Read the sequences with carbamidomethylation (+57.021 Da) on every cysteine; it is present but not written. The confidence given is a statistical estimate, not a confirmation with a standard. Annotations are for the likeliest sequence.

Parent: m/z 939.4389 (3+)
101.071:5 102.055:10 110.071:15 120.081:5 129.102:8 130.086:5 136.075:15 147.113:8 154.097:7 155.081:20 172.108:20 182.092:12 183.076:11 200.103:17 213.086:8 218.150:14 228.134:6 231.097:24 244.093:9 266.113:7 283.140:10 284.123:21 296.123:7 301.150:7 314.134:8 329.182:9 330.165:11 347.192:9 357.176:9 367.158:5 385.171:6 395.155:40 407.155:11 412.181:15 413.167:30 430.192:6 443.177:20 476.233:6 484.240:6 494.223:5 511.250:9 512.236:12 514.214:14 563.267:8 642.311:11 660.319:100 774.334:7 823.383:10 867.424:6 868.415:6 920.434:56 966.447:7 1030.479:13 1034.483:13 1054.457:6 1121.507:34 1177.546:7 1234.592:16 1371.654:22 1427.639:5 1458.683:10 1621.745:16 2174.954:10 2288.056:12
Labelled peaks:
y6	660.319
y8	920.434
y10	1121.507
b4-NH3	413.167
internal TE	231.097
y12	1371.654
b3-NH3	284.123
a2	172.108
internal PSEE	443.177
b2	200.103
y11	1234.592
y14	1621.745
b4-H2O	412.181
H immonium	110.071
Y immonium	136.075
y2	218.150
internal PSEEA	514.214
y9	1034.483
b9-H2O	1030.479
y19	2288.056
b2-H2O	182.092
b5-NH3	512.236
internal NEY	407.155
y3-NH3	330.165
b2-NH3	183.076
y6-H2O	642.311
y13	1458.683
y7	823.383
y18	2174.954
b3-H2O	283.140
E immonium	102.055
y3-H2O	329.182
b5-H2O	511.250
internal LNE	357.176
y3	347.192
internal NE	244.093
y5	563.267
internal TE-H2O	213.086
y1	147.113
y1-H2O	129.102
internal PSE	314.134
y16++	966.447
internal PSE-H2O	296.123
b10-H2O	1177.546
b3	301.150
b8-H2O	867.424
y4	476.233
internal LN	228.134
b4	430.192
b12-H2O	1427.639
a1	101.071
y1-NH3	130.086
F immonium	120.081
Peptide candidates:
1. QATEVLNEYFYSHLSNPYPSEEAK - 99%
Theoretical neutral mass: 2815.2977 Da; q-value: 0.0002

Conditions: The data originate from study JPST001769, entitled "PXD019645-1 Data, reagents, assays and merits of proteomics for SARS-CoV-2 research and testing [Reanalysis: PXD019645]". Digestion: trypsin. Spectra were acquired on Orbitrap Fusion Lumos.